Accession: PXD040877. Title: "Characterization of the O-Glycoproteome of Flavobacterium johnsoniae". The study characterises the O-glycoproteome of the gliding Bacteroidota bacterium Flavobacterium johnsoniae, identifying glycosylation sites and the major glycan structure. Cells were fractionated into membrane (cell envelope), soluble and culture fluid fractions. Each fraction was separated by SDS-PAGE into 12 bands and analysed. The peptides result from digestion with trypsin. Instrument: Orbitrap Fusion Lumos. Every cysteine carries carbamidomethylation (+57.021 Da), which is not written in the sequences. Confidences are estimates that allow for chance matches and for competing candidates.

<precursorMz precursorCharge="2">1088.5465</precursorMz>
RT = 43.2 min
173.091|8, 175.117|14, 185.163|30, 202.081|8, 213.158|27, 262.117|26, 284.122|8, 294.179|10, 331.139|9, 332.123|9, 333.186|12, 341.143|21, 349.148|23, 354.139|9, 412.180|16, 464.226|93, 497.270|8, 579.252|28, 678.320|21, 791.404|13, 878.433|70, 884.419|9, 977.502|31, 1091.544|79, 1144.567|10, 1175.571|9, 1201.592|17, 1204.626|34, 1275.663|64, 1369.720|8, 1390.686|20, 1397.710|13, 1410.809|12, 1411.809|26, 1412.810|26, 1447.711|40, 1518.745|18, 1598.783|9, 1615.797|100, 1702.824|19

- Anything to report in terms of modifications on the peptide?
  Modifications to report: none.

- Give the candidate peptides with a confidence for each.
  LVFNSPAGDAINVSLVDMGTR (99%)

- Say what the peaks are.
  m/z 175.117: y1
m/z 333.186: y3
m/z 464.226: y4
m/z 579.252: y5
m/z 678.320: y6
m/z 791.404: y7
m/z 878.433: y8
m/z 977.502: y9
m/z 1091.544: y10
m/z 1204.626: y11
m/z 1275.663: y12
m/z 1390.686: y13
m/z 1447.711: y14
m/z 1518.745: y15
m/z 1615.797: y16
m/z 1702.824: y17
m/z 213.158: b2
m/z 1598.783: y16-NH3
m/z 185.163: a2
m/z 202.081: internal NS
m/z 262.117: internal FN
m/z 331.139: internal FNS-H2O
m/z 341.143: internal PAGD
m/z 349.148: internal FNS
m/z 412.180: internal PAGDA